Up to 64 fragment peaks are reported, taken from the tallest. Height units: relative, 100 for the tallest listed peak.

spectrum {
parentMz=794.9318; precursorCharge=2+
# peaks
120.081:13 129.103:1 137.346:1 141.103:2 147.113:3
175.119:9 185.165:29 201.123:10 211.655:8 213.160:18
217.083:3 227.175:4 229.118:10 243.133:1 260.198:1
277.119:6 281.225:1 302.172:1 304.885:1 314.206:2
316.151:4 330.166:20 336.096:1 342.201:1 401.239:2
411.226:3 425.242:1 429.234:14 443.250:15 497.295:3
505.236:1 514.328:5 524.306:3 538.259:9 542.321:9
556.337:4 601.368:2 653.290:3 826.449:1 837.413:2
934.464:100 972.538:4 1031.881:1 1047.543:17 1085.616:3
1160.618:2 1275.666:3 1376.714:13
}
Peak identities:
- 934.46: y(8)
- 185.17: a(2)
- 330.17: internal-TDL
- 213.16: b(2)
- 1047.54: y(9)
- 443.25: internal-TDLL
- 429.23: b(4)
- 1376.71: y(12)
- 120.08: immonium F
- 201.12: internal-VT
- 229.12: internal-DL
- 538.26: y(4)
- 542.32: b(5)
- 175.12: y(1)
- 277.12: internal-FE
- 227.18: internal-LL
- 316.15: internal-VTD
- 411.23: b(4)-H2O
- 217.08: internal-TD
- 653.29: y(5)
- 1275.67: y(11)
- 524.31: b(5)-H2O
- 401.24: a(4)
- 314.21: b(3)
- 837.41: y(7)
- 1160.62: y(10)
- 342.20: internal-DLL
First choice: IVTDLLPALDSFER (confident, 99%)
PTMs: none | Calculated monoisotopic mass: 1587.8508 Da | Error: -1.1 ppm | Bond coverage: 9 of 13 | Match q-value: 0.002 | Protein: Protein GrpE (grpE, P15874) | Position in protein: 85-98 | Measured neutral mass: 1587.849 Da | Cleavage: one end was not made by the enzyme | Residues the ladder does not order: I1-V2, A8-L9, S11-E13

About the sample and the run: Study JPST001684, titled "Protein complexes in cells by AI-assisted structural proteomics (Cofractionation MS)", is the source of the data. This one is from Bacillus subtilis subsp. subtilis str. 168. Conditions of this sample: strain: 168. The protein sample was treated with trypsin for digestion. Spectra were acquired on Q Exactive.